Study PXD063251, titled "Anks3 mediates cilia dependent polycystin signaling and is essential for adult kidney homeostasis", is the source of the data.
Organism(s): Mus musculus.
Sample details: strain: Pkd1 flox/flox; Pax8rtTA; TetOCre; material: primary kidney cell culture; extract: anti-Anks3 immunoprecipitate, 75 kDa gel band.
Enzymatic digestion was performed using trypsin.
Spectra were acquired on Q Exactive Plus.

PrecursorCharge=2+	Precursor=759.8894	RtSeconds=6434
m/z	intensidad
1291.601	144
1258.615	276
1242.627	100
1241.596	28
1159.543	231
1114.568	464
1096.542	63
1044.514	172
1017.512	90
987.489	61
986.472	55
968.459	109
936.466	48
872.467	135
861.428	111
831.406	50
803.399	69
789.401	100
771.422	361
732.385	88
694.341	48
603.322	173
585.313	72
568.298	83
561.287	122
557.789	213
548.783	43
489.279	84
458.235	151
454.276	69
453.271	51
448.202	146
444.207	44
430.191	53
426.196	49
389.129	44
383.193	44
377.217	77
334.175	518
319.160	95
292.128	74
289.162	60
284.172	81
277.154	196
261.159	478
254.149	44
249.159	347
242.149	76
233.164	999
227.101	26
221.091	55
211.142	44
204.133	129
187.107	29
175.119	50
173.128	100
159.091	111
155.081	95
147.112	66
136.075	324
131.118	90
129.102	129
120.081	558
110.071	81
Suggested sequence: LYGAPGVEFMGLHK, probability 99%
Precursor mass error: -3.8 ppm | Matched intensity: 41% | Backbone bonds with an ion: 10 of 13 | Source protein: LLGL scribble cell polarity complex component 2 (Llgl2, Q3TJ91) | Residues: 58-71 | Species: Mus musculus
Fragment matches: 147.112 [y1]; 284.172 [y2]; 454.276 [y4]; 585.313 [y5]; 732.385 [y6]; 861.428 [y7]; 1017.512 [y9]; 1114.568 [y10]; 557.789 [y10^2]; 1242.627 [y12]; 277.154 [b2]; 334.175 [b3]; 129.102 [y1-H2O]; 548.783 [y10-H2O^2]; 694.341 [y13-H2O^2]; 249.159 [a2]; 254.149 [internal PGV]; 292.128 [internal YGA]; 383.193 [internal PGVE]; 110.071 [imm. H]; 120.081 [imm. F]; 136.075 [imm. Y]